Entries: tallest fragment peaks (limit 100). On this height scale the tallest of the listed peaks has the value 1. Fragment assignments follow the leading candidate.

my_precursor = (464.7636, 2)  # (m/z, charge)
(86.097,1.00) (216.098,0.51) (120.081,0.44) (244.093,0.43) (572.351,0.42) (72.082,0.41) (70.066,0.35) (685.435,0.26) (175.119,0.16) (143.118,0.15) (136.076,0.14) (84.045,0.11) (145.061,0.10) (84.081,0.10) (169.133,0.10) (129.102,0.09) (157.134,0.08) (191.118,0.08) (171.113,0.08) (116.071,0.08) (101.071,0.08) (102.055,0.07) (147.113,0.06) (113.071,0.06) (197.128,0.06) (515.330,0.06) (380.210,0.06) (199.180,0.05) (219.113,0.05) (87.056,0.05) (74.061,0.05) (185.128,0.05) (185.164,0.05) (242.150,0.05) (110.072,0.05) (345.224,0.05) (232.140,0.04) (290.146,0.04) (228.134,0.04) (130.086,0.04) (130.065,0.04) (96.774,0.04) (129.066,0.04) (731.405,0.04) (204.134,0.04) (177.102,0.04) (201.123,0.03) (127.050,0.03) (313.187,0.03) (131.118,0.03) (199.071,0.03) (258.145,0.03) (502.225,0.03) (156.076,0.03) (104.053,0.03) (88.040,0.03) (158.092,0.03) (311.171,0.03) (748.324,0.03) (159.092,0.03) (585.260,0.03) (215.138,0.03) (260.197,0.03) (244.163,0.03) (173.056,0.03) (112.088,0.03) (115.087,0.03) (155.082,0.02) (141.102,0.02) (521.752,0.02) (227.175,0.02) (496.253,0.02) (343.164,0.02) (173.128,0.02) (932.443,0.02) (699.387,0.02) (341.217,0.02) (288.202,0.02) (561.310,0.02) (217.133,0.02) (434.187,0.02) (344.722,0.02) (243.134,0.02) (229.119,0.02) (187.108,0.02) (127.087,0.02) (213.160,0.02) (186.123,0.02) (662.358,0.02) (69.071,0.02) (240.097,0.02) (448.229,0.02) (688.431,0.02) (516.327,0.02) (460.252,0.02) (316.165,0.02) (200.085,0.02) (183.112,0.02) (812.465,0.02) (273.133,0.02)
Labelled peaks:
- 175.12: y1 +R
- 232.14: y2 +G
- 345.22: y3 +I
- 515.33: y5 +GL
- 572.35: y6 +G
- 685.44: y7 +I
- 173.06: b1 +(+57.02)-D
- 244.09: b2 +A
- 158.09: y1-NH3
- 145.06: a1
- 216.10: a2
- 143.12: int. IG-CO
- 157.13: int. AI-CO
- 171.11: int. IG
- 185.13: int. AI
- 199.18: int. LI-CO
- 227.18: int. LI
- 228.13: int. IGG
- 242.15: int. AIG
- 341.22: int. IGGL
- 86.10: imm. L/I
- 88.04: imm. D
- 112.09: imm. R-NH3
Top candidate: (+57.02)-DAIGGLIGR
Confidence: likely, 70%
Also possible: D(+57.02)AIGGLIGR (long shot, 15%); something unlisted (long shot, 15%)
Positional isomers that this scan does not fully resolve.

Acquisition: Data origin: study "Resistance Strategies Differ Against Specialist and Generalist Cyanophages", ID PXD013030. Experimental condition: organism: Synechococcus; treatment: cyanophage infection. Protein digestion was performed with trypsin. Acquisition details: instrument Q Exactive, fragmentation HCD.